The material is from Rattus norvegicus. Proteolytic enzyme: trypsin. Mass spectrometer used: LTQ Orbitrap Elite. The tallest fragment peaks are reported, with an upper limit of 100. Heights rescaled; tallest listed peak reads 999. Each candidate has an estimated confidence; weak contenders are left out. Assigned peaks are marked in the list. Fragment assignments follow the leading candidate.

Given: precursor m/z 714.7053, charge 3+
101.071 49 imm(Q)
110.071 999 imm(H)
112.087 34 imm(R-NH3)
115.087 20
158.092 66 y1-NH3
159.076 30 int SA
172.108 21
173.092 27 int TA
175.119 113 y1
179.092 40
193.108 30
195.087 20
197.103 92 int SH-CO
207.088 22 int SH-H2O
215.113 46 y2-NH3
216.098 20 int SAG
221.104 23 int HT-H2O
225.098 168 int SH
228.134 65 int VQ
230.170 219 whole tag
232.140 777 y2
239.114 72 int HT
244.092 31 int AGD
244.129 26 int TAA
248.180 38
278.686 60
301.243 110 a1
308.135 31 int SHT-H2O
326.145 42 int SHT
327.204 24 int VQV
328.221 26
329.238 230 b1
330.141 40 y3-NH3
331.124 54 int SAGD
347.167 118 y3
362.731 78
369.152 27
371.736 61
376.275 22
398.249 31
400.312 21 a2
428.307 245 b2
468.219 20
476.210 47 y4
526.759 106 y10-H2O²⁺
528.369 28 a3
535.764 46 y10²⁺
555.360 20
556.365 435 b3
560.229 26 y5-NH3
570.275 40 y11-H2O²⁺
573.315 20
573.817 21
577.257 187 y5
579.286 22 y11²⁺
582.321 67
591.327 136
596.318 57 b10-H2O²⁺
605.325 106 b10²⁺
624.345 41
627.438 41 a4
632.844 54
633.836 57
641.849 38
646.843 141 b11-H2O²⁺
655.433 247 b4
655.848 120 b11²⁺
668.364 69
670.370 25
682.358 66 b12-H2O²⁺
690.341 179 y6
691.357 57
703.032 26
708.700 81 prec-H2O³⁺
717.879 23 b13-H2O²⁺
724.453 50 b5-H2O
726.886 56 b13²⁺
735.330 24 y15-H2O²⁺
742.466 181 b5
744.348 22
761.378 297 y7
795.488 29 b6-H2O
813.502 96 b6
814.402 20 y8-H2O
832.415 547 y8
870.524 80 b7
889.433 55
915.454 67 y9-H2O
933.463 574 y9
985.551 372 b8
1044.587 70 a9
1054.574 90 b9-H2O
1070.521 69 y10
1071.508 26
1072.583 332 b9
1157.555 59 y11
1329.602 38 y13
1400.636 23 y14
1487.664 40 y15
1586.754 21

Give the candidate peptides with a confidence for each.
1. (tmt)-VVQVSAGDSHTAALTEDGR (prob. 99%)

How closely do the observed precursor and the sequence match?
Calculated m/z 714.7045 implies an error of +1.2 ppm.

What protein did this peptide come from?
Regulator of chromosome condensation 1 (Rcc1, A0A8I6AEW5), residues 202 to 220.

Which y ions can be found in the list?
y1, y2, y3, y4, y5, y6, y7, y8, y9, y10, y11, y13, y14 and y15.

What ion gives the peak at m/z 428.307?
m/z 428.307 is due to b2, that is, the first 2 residues (VV), charge 1+.